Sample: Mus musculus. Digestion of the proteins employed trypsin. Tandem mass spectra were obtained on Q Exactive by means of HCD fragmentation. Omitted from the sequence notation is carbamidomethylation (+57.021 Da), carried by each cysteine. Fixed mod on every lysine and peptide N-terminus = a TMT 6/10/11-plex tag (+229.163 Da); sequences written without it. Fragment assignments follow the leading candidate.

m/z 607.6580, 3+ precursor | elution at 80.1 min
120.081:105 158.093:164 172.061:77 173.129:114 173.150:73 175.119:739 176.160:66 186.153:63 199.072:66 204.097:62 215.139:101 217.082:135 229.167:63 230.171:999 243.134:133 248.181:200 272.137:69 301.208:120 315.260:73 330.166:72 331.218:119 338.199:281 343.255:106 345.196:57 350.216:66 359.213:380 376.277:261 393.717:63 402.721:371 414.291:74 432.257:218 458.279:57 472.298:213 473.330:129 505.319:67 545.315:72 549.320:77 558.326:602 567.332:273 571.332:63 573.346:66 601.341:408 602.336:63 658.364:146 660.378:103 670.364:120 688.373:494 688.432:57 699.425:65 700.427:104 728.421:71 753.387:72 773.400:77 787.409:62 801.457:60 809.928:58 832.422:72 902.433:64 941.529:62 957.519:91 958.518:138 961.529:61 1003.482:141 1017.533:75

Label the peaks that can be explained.
y1 +R 175.119
y4 +GSI 432.257
y6 2+ +SR 338.199
y7 2+ +E 402.721
b1 +E 359.213
b2 +I 472.298
b3 +Q(deam) 601.341
b4 +S 688.373
b5 +I 801.457
b7 +TD 1017.533
y1-NH3 158.093
y5-NH3 571.332
y6-NH3 658.364
y7-NH3 787.409
y7-H2O 2+ 393.717
y8-NH3 902.433
y9-NH3 1003.482
b4-H2O 670.364
a1 331.218
a3 573.346
a4 660.378
Q(deam)S-H2O internal 199.072
IT internal 215.139
Q(deam)S internal 217.082
IQ(deam) internal 243.134
IQ(deam)S internal 330.166
intact tag 230.171

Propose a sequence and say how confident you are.
#1 EIQ(deam)SITDESRGSIR, probability 0.99

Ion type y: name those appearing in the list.
y1, y4, y6 and y7.

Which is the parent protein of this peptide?
Solute carrier family 12 member 5 (Slc12a5, Q91V14), residues 952 to 965.

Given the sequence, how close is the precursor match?
A theoretical m/z of 607.6566 puts the error at +2.4 ppm.